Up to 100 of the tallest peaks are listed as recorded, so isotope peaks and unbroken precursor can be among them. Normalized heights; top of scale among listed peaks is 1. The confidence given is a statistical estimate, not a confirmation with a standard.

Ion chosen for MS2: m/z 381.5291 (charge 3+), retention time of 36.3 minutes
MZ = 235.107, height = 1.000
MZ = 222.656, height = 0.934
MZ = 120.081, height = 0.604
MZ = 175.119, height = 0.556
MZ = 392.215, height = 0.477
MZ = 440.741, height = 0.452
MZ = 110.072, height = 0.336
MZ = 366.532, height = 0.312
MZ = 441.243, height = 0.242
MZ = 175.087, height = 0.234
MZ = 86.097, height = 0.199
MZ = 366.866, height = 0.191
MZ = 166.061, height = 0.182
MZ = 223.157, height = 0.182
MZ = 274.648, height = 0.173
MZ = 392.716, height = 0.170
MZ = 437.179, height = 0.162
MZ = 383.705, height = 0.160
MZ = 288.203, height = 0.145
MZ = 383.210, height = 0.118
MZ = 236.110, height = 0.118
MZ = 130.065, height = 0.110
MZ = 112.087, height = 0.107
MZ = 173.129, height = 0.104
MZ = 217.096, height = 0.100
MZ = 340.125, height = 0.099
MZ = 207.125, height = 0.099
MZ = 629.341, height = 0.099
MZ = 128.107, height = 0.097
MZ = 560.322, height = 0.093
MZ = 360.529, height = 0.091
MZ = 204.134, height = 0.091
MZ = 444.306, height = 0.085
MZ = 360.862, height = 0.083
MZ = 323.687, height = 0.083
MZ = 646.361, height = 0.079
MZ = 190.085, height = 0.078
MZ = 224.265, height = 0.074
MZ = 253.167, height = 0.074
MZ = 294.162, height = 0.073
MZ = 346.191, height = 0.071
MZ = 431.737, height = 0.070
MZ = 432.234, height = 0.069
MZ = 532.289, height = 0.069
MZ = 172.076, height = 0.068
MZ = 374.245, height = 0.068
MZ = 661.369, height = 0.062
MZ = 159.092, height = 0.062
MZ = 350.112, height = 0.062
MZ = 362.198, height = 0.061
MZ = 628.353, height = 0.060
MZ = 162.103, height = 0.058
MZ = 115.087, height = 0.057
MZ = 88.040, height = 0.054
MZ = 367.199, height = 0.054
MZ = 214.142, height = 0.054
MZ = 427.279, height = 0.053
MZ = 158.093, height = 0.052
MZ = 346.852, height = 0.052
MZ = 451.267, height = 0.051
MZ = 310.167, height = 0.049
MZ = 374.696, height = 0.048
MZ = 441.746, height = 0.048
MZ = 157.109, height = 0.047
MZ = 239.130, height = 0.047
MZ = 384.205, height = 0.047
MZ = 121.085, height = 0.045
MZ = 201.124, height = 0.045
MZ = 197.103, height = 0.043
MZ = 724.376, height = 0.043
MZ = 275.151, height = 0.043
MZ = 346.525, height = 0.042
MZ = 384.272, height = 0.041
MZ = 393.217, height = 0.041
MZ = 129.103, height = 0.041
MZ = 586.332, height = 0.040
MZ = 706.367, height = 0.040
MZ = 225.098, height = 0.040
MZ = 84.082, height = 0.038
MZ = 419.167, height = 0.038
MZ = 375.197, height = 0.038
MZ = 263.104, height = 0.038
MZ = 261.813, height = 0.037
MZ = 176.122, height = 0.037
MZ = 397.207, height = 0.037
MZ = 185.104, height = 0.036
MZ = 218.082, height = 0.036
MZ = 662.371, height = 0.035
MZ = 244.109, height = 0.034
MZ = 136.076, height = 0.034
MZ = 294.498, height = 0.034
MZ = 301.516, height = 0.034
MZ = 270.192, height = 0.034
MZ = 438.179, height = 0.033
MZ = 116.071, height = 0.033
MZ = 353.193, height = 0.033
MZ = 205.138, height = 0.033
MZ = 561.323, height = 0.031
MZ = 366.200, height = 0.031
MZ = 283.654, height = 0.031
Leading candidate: DFPHSDLRR (secure, 98%)
Mods: none | Theoretical neutral mass: 1141.5629 Da | Cleavages seen: 5 of 8 | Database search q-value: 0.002 | Specificity: one end was not made by the enzyme | Stretches of unproven order: D1-F2, S5-D6, L7-R8
Marked peaks: 86.097 (imm. L/I), 88.040 (a1), 110.072 (imm. H), 112.087 (imm. R-17), 120.081 (imm. F), 121.085 (imm. F iso1), 157.109 (y1-18), 158.093 (y1-17), 175.119 (y1), 176.122 (y1 iso1), 197.103 (int(HS-28)), 214.142 (y3-17^2+), 222.656 (y3^2+), 223.157 (y3^2+ iso1), 225.098 (int(HS)), 235.107 (a2), 236.110 (a2 iso1), 261.813 (y6^3+), 263.104 (b2), 270.192 (int(LR)), 294.162 (y7^3+), 294.498 (y7^3+ iso1), 323.687 (y5^2+), 340.125 (int(HSD)), 383.210 (y6-18^2+), 383.705 (y6-17^2+), 384.205 (y6-17^2+ iso1), 392.215 (y6^2+), 392.716 (y6^2+ iso1), 393.217 (y6^2+ iso2), 427.279 (y3-17), 431.737 (y7-18^2+), 432.234 (y7-18^2+ iso1), 437.179 (int(PHSD)), 438.179 (int(PHSD) iso1), 440.741 (y7^2+), 441.243 (y7^2+ iso1), 441.746 (y7^2+ iso2), 444.306 (y3), 628.353 (y5-18), 629.341 (y5-17), 646.361 (y5), 706.367 (int(PHSDLR))

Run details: Organism(s): Streptomyces peucetius subsp. caesius. Digestion enzyme: trypsin. The peptide ions were fragmented by HCD; the mass spectrometer was Q Exactive HF.